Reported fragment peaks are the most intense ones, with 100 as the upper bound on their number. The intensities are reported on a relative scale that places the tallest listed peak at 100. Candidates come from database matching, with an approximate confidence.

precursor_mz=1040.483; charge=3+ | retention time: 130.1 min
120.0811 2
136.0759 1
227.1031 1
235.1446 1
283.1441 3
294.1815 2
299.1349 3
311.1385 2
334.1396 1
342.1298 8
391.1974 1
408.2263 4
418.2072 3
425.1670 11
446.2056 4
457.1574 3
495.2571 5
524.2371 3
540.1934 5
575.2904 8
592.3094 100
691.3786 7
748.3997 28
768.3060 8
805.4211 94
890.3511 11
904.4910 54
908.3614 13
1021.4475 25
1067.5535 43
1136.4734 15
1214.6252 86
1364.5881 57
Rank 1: GEFSGDDSLLDLDPEDTVFYVGGVPSNFK
Confidence: confident, 99%
Alternative assignments: none found
PTMs: none
Formula: C140H203N31O50
Explained intensity: 93%
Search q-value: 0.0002
Source protein: Laminin subunit alpha-4 (LAMA4, Q16363)
Precursor neutral mass: 3118.427 Da
Residues the ladder does not order: G1-F3, S4-L9, L12-D13, P14-V18, F28-K29
Peak identities: F immonium at 120.0811; Y immonium at 136.0759; internal-PE at 227.1031; internal-FY-CO at 283.1441; y2 at 294.1815; internal-PSN at 299.1349; internal-FY at 311.1385; b3 at 334.1396; internal-DPE at 342.1298; y3-NH3 at 391.1974; y3 at 408.2263; internal-PSNF at 446.2056; internal-DPED at 457.1574; y4 at 495.2571; y5 at 592.3094; y6 at 691.3786; y7 at 748.3997; y8 at 805.4211; b9-H2O at 890.3511; y9 at 904.4910; b9 at 908.3614; b10 at 1021.4475; y10 at 1067.5535; b11 at 1136.4734; y11 at 1214.6252; b13 at 1364.5881

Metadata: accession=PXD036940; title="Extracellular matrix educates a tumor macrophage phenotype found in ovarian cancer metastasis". Material from Homo sapiens was analysed. The sample: clinical group: ovarian cancer metastasis; extract: ECM enrichment, urea solubilization, trypsin digest. Proteins were subjected to digestion with trypsin. Acquired on Q Exactive.